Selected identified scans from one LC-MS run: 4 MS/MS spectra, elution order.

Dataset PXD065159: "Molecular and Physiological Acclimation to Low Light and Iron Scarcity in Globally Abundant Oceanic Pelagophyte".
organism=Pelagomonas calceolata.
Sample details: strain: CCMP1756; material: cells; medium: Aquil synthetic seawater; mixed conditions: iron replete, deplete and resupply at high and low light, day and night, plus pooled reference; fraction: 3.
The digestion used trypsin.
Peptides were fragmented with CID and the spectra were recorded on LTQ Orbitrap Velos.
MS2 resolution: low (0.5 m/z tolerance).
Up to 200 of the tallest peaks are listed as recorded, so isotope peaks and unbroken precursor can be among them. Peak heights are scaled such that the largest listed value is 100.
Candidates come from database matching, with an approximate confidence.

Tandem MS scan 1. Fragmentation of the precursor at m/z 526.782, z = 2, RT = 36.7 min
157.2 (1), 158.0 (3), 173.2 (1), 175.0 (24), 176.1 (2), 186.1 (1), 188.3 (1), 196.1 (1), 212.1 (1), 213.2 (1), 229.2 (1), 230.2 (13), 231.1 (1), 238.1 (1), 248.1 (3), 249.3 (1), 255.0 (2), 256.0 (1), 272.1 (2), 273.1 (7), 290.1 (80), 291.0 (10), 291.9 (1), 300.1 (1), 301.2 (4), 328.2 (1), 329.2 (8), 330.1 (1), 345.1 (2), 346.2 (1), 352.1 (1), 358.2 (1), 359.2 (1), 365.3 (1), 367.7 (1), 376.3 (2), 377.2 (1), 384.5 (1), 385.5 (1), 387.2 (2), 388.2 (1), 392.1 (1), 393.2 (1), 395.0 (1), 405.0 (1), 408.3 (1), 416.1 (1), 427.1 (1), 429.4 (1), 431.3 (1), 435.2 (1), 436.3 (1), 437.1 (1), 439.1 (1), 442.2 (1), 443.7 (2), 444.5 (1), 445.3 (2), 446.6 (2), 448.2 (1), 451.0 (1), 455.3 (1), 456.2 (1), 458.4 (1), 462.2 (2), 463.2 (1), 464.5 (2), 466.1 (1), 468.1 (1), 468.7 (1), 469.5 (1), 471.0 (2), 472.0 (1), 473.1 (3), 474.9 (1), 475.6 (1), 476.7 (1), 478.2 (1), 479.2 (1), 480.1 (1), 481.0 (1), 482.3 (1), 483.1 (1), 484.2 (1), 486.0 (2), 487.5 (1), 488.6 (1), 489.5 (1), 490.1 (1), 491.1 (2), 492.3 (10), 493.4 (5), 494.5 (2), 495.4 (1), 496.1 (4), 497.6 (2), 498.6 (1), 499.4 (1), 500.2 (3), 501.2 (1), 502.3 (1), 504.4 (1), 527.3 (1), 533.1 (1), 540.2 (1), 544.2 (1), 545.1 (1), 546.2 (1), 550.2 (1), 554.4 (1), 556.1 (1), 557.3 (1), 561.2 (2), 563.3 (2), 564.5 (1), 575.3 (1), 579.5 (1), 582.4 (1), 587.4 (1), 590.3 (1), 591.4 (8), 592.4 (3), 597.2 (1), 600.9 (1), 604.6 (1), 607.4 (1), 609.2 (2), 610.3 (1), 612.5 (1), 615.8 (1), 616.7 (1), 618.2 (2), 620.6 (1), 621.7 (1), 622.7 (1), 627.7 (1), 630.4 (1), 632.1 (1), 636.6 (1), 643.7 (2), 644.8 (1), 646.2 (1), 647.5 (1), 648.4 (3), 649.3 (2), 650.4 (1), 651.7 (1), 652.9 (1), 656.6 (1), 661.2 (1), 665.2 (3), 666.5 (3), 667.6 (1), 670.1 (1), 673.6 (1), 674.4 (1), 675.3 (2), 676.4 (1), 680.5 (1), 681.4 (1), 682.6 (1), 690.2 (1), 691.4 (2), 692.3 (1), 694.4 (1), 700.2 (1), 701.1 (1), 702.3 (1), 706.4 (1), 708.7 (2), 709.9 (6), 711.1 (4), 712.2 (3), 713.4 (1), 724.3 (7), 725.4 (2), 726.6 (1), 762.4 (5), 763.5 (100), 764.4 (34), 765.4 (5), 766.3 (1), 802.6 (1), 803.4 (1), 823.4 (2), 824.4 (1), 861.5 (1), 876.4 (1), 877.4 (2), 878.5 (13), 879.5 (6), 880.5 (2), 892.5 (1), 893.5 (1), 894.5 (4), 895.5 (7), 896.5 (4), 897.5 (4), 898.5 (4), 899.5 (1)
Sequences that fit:
- [TMT6plex]-VYVGDDR [90%]
Intensity explained: 55%; Stretches of unproven order: none
Annotated peaks: y1 +R at 175.0; y2 +D at 290.1; y6 at 724.3; b1 +[TMT6plex]-V at 329.2; b2 +Y at 492.3; b3 +V at 591.4; b4 +G at 648.4; b5 +D at 763.5; b6 +D at 878.5; y1-NH3 at 158.0; y2-NH3 at 273.1; y3-H2O at 387.2; a1 at 301.2; b3+i at 592.4; b4+i at 649.3; y6+i at 725.4; b5+i at 764.4; b6+i at 879.5

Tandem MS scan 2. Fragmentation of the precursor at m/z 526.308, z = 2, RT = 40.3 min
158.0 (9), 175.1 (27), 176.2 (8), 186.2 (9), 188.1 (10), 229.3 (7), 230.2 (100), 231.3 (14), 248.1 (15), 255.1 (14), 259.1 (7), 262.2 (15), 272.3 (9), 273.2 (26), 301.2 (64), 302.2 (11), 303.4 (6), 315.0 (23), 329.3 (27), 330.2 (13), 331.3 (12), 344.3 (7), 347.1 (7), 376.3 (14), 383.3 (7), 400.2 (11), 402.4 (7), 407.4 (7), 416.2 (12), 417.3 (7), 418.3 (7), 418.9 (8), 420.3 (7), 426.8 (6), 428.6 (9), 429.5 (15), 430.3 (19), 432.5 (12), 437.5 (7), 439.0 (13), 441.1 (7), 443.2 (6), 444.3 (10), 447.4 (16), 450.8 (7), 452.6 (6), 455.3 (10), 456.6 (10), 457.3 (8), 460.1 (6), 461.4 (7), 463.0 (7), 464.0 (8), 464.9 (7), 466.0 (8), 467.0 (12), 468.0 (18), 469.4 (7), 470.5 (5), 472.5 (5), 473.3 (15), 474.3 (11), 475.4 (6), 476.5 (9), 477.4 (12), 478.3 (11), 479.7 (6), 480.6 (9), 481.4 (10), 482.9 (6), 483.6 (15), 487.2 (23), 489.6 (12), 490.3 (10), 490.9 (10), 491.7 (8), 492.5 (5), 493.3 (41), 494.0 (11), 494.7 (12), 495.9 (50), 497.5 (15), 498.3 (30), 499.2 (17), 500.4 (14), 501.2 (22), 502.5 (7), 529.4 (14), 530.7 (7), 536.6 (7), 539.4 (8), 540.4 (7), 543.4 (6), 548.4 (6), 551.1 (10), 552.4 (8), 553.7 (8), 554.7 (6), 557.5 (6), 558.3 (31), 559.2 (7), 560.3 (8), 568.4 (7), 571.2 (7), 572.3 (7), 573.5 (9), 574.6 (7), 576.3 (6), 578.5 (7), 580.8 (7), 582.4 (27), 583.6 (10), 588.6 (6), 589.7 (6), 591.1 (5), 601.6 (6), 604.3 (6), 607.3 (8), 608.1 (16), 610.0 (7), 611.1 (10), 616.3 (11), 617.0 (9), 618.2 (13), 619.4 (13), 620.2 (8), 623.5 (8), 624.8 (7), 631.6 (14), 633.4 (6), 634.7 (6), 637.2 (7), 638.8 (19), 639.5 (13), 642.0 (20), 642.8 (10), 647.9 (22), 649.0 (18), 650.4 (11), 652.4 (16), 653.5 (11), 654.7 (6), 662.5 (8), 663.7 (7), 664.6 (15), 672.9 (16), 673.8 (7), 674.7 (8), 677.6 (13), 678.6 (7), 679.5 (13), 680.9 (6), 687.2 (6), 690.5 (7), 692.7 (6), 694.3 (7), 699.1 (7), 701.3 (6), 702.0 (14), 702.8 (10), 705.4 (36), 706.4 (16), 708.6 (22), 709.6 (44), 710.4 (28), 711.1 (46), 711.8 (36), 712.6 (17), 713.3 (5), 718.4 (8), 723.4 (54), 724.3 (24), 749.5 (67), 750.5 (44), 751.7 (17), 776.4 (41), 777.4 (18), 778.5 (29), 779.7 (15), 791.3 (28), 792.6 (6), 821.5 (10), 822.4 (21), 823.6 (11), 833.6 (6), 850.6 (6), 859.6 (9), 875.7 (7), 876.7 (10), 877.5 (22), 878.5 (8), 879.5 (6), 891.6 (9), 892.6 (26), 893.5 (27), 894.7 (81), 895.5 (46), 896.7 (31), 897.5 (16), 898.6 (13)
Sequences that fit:
- [TMT6plex]-VATGFATR [90%]
Intensity explained: 15%; Stretches of unproven order: none
Annotated peaks: y1 +R at 175.1; y3 +AT at 347.1; y6 +TGF at 652.4; y7 +A at 723.4; b2 +[TMT6plex]-VA at 400.2; b3 +T at 501.2; b4 +G at 558.3; b5 +F at 705.4; b6 +A at 776.4; b7 +T at 877.5; y2-NH3 at 259.1; a1 at 301.2; a3 at 473.3; b4+i at 559.2; b5+i at 706.4; y7+i at 724.3; b6+i at 777.4; b7+i at 878.5

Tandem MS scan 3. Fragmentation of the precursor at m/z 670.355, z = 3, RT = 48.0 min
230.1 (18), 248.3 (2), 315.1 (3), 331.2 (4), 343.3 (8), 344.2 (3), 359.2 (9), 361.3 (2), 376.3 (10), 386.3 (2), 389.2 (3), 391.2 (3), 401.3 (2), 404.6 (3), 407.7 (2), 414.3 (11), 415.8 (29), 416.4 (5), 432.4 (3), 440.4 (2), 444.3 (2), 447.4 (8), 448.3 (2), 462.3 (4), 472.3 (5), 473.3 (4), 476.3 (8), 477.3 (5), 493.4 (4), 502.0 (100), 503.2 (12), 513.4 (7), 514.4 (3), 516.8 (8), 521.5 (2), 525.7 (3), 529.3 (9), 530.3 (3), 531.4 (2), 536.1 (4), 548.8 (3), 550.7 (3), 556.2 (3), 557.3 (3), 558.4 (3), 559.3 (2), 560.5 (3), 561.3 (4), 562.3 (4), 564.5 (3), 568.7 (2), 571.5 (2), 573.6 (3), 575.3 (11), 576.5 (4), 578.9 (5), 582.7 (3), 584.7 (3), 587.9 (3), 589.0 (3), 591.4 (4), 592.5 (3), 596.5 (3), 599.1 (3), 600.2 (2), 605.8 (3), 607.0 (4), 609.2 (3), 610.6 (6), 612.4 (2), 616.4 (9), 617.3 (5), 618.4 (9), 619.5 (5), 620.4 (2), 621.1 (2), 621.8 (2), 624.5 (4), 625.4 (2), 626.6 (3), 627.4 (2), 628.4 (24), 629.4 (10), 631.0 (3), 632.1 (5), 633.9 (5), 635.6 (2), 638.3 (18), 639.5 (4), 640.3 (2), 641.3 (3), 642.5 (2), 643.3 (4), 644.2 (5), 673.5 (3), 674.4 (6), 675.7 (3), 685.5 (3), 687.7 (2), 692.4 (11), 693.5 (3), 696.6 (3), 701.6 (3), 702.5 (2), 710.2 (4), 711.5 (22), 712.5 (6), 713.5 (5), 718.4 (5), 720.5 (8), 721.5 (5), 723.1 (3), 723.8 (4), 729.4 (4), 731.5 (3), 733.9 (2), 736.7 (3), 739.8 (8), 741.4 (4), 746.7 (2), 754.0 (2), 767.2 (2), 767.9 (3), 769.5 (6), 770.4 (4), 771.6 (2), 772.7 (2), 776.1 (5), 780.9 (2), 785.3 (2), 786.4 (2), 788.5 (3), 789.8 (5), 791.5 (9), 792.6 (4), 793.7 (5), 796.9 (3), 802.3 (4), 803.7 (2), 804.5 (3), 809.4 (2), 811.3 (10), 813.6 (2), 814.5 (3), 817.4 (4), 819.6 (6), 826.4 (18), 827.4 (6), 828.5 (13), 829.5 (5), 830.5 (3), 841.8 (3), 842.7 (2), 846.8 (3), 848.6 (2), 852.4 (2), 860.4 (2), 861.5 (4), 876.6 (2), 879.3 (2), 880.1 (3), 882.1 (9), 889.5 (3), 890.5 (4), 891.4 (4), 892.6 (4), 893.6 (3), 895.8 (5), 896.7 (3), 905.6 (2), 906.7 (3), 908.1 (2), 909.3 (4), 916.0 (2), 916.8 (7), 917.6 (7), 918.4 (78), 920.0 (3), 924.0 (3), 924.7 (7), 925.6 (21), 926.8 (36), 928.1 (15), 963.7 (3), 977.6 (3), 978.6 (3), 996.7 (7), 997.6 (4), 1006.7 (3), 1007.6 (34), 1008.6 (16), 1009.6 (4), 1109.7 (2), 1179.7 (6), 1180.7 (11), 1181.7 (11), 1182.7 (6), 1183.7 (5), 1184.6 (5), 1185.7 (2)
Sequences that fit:
- [TMT6plex]-ELGYVTDGDRVVSVDR [99%]
Intensity explained: 31%; Stretches of unproven order: L2-G3, G8-D9, R10-V11, V14-D15
Annotated peaks: y3 +VDR at 389.2; y4 +S at 476.3; y5 +V at 575.3; y7²⁺ +RV at 415.8; y9²⁺ +GD at 502.0; y15²⁺ at 826.4; b1 +[TMT6plex]-E at 359.2; b3 +LG at 529.3; b4 +Y at 692.4; b5 +V at 791.5; b6 +T at 892.6; b7 +D at 1007.6; b9 +GD at 1179.7; b13²⁺ at 811.3; b15²⁺ +VD at 918.4; b3+i at 530.3; y5+i at 576.5; b4+i at 693.5; b5+i at 792.6; b6+i at 893.6; b7+i at 1008.6

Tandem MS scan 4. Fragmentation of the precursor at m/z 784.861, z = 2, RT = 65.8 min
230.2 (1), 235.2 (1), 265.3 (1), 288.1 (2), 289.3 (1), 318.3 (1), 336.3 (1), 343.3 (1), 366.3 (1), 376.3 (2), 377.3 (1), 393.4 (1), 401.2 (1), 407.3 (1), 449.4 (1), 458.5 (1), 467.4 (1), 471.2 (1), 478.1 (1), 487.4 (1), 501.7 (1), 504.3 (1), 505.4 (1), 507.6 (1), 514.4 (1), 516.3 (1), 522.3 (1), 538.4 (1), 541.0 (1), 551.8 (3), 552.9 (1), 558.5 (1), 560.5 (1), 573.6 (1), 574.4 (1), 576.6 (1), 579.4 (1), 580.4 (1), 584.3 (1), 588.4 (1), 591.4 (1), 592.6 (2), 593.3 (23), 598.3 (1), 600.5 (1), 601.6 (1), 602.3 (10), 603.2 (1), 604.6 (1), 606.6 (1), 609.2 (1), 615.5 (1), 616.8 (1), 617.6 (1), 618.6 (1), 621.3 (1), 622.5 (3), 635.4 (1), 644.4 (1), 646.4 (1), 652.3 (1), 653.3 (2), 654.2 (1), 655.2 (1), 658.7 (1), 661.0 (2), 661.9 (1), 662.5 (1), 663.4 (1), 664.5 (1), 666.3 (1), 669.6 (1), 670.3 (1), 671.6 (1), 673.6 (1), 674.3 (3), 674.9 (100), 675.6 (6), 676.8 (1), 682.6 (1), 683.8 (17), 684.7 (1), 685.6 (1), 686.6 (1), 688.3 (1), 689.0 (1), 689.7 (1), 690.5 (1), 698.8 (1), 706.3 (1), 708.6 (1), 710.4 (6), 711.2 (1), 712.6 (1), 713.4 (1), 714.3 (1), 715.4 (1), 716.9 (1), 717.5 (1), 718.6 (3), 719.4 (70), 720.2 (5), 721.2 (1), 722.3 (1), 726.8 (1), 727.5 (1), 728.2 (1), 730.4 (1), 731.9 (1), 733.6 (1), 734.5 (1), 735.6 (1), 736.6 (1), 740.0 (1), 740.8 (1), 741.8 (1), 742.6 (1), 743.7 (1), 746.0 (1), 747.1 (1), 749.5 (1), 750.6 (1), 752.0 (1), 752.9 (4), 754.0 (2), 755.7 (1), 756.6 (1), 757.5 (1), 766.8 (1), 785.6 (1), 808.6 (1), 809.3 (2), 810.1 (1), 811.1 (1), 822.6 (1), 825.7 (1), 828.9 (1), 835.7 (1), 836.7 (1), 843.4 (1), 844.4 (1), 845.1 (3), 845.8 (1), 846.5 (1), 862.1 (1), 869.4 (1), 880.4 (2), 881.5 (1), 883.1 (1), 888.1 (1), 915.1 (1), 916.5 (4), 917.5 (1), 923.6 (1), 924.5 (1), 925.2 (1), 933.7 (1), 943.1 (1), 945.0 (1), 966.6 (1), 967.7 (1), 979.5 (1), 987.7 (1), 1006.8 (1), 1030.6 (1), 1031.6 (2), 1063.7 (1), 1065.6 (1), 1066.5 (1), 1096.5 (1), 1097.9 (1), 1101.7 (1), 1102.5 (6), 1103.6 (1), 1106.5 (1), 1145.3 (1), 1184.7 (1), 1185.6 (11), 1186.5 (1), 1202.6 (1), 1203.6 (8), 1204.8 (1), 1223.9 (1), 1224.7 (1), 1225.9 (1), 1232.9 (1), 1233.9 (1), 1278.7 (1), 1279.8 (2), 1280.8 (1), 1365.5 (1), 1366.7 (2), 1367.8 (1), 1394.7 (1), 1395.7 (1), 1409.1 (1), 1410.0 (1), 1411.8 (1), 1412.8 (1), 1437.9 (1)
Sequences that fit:
- [TMT6plex]-NYDYMDATYAI [90%]
Intensity explained: 10%; Stretches of unproven order: N1-D3, Y4-M5, Y9-I11
Annotated peaks: y6 at 653.3; b3 +[TMT6plex]-NYD at 622.5; b5 +YM at 916.5; b6 +D at 1031.6; b7 +A at 1102.5; b8 +T at 1203.6; b8-H2O at 1185.6; y6+i at 654.2; b5+i at 917.5; b7+i at 1103.6; b8-H2O+i at 1186.5; b8+i at 1204.8